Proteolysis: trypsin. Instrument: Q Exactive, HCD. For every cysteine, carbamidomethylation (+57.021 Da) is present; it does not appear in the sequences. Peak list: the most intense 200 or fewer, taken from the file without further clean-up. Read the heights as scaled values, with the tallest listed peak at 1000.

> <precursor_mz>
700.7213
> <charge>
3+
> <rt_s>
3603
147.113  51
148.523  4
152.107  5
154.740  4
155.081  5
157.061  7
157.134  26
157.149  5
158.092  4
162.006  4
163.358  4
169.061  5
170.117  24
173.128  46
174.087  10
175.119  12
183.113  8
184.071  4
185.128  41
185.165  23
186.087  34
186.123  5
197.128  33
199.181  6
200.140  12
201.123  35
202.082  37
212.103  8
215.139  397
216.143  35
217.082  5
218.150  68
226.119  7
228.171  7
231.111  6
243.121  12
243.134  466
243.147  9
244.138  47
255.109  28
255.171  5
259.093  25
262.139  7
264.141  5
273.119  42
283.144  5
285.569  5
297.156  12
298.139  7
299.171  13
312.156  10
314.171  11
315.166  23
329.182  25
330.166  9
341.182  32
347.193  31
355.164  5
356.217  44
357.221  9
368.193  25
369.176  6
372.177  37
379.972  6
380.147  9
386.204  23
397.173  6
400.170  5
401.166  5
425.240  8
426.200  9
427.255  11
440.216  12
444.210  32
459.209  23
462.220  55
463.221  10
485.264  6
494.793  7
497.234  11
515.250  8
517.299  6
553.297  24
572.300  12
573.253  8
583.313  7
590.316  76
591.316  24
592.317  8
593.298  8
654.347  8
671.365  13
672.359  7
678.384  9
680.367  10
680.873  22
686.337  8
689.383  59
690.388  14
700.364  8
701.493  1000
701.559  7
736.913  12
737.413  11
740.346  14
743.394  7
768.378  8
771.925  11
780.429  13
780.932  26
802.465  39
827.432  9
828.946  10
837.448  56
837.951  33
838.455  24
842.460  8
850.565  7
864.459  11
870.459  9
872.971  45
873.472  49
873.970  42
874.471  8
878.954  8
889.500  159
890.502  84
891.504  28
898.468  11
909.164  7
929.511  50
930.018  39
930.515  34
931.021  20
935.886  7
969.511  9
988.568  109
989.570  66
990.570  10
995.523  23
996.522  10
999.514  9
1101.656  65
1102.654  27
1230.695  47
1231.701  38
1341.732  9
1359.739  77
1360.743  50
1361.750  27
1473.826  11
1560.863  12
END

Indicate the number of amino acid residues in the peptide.
Its length is 19 residues.

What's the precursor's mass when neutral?
First m/z − 1.00728, then × 3: 2099.142 Da.

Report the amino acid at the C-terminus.
Lysine [K].

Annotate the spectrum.
y1 = 147.113 | y2 = 218.150 | y3 = 347.193 | y4 = 462.220 | y5 = 590.316 | y6 = 689.383 | y7 = 802.465 | y8 = 889.500 | y9 = 988.568 | y9^2 = 494.793 | y10 = 1101.656 | y11 = 1230.695 | y12 = 1359.739 | y12^2 = 680.367 | y13^2 = 736.913 | y14^2 = 780.429 | y15^2 = 837.448 | y16^2 = 872.971 | y17^2 = 929.511 | b2 = 243.134 | b3 = 356.217 | b4 = 427.255 | b8 = 870.459 | y2-18 = 200.140 | y2-17 = 201.123 | y3-18 = 329.182 | y3-17 = 330.166 | y4-18 = 444.210 | y5-18 = 572.300 | y6-17 = 672.359 | y12-18 = 1341.732 | y14-17^2 = 771.925 | y15-17^2 = 828.946 | y16-17^2 = 864.459 | a2 = 215.139 | a8 = 842.460 | internal IA-28 = 157.134 | internal AN-28 = 158.092 | internal NS-28 = 174.087 | internal NS-18 = 184.071 | internal IA = 185.128 | internal AN = 186.087 | internal NS = 202.082 | internal VK = 228.171 | internal ANS-18 = 255.109 | internal EE = 259.093 | internal ANS = 273.119 | internal NSL-18 = 297.156 | internal IAN = 299.171 | internal EIA = 314.171 | internal NSL = 315.166 | internal LEE = 372.177 | internal IANS = 386.204 | internal SLEE = 459.209 | internal LEEL = 485.264 | a2 iso1 = 216.143 | b2 iso1 = 244.138 | b3 iso1 = 357.221 | y4 iso1 = 463.221 | y5 iso1 = 591.316 | y5 iso2 = 592.317 | y6 iso1 = 690.388 | y13^2 iso1 = 737.413 | y15^2 iso1 = 837.951 | y15^2 iso2 = 838.455 | y16^2 iso1 = 873.472 | y16^2 iso2 = 873.970 | y16^2 iso3 = 874.471 | y8 iso1 = 890.502 | y8 iso2 = 891.504 | y17^2 iso1 = 930.018 | y17^2 iso2 = 930.515 | y17^2 iso3 = 931.021 | y9 iso1 = 989.570 | y9 iso2 = 990.570 | y10 iso1 = 1102.654 | y11 iso1 = 1231.701 | y12 iso1 = 1360.743 | y12 iso2 = 1361.750

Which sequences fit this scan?
LEIANSLEELVSLVKDEAK
Reliability: very high

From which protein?
8-oxoguanine DNA glycosylase/AP lyase (ogg, B5Y7K4, Coprothermobacter proteolyticus), residues 12 to 30.

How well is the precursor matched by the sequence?
m/z (calc) = 700.7193; error = +2.8 ppm.

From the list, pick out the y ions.
y1, y2, y3, y4, y5, y6, y7, y8, y9, y10, y11, y12, y13, y14, y15, y16 and y17.